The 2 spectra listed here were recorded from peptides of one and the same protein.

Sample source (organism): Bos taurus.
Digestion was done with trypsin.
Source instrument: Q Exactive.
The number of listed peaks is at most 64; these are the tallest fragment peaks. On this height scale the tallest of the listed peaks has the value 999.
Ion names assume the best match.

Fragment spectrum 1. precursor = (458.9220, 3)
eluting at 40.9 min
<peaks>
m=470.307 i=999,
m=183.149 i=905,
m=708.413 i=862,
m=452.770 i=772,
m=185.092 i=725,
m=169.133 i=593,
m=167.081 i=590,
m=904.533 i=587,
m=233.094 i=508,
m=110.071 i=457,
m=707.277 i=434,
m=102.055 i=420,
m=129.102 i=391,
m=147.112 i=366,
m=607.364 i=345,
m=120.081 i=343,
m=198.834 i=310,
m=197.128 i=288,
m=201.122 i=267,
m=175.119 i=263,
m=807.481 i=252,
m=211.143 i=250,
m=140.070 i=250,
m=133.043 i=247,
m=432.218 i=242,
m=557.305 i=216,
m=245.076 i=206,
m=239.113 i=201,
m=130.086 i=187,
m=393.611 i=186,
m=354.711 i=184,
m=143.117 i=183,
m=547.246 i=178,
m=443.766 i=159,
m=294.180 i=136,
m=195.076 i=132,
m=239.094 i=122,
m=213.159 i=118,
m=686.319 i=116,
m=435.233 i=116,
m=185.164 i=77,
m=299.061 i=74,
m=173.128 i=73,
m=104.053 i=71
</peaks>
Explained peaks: 470.307 (y4), 183.149 (internal PL-CO), 708.413 (y6), 452.770 (y8++), 169.133 (internal PV-CO), 904.533 (y8), 233.094 (a2), 110.071 (H immonium), 102.055 (a1), 607.364 (y5), 197.128 (internal PV), 201.122 (internal VT), 175.119 (y1), 807.481 (y7), 211.143 (internal PL), 239.113 (internal TH), 354.711 (y6++), 443.766 (y8-H2O++), 435.233 (internal PVTH), 173.128 (internal VT-CO), 104.053 (M immonium)
Likeliest peptide: EMPLPVTHPVVR
Estimated probability: 99%
Competing matches: none found

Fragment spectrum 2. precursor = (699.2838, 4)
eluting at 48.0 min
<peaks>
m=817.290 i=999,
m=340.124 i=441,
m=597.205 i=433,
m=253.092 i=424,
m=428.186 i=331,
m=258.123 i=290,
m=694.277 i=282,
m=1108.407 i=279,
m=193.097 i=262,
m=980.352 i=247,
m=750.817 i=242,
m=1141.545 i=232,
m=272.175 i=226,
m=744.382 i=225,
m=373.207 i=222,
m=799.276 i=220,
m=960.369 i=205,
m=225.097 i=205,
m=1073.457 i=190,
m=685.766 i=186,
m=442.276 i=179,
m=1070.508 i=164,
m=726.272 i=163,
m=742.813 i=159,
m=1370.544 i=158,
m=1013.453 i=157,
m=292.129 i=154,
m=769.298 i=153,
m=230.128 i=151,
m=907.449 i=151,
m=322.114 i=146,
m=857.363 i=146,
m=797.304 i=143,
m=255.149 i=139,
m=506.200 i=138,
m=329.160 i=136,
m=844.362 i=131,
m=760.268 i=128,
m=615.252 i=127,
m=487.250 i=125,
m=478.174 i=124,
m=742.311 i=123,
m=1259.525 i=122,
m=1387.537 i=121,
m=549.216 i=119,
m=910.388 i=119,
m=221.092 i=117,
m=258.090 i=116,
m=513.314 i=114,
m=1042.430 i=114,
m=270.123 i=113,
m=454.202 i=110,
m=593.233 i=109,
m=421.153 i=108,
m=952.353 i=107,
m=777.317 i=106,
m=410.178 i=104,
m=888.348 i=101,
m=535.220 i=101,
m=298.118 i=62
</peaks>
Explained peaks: 817.290 (b7), 340.124 (b3), 597.205 (b5), 253.092 (b2), 428.186 (y4), 694.277 (y12++), 1108.407 (b9), 193.097 (internal YG-CO), 980.352 (b8), 750.817 (y13++), 799.276 (b7-H2O), 225.097 (a2), 685.766 (y12-NH3++), 742.813 (y13-NH3++ iso1), 292.129 (internal YQ), 769.298 (internal PC(+57.02)YGYQ), 322.114 (b3-H2O), 760.268 (b6), 478.174 (internal PC(+57.02)YG), 742.311 (y13-NH3++), 1387.537 (y12), 221.092 (internal YG), 258.090 (internal PC(+57.02)), 1042.430 (y9), 421.153 (internal PC(+57.02)Y), 952.353 (a8), 777.317 (y7), 410.178 (y4-H2O), 888.348 (y8-NH3)
Likeliest peptide: DHSPC(+57.02)YGYQWLSEEHQDAYHSAN
Estimated probability: 99%
Competing matches: none found

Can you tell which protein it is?
Alpha-2-macroglobulin (A2M, Q7SIH1).